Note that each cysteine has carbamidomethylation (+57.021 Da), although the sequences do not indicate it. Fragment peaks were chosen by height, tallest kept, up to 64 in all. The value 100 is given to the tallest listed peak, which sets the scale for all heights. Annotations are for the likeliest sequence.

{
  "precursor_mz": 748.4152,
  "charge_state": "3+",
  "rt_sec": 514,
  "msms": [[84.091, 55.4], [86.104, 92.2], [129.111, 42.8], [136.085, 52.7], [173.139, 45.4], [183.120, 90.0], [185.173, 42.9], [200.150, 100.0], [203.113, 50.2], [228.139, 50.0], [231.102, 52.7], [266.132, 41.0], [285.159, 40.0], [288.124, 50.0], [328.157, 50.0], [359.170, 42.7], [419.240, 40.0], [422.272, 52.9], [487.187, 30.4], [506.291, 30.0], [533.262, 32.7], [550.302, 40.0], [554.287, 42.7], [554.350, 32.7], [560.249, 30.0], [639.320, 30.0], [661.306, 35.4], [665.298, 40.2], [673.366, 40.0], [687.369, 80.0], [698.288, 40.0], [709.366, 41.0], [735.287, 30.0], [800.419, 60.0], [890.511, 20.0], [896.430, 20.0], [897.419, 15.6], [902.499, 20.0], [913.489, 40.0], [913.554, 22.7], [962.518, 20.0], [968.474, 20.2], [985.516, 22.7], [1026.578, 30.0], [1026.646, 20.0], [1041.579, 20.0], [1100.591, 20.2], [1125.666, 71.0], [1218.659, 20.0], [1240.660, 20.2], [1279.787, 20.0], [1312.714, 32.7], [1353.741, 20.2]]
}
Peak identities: 550.302 [y_5], 687.369 [y_6], 1125.666 [y_10], 902.499 [y_16^2], 203.113 [y_4-NH3^2], 533.262 [y_5-NH3], 422.272 [b_4-H2O], 985.516 [b_9-H2O], 1312.714 [b_12-H2O]
Putative IDs:
- QVIVTEGYLDVILLHQAGFK	about even

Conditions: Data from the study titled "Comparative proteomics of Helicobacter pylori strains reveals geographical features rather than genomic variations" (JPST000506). Experimental condition: organism: Helicobacter pylori. The sample was digested using trypsin.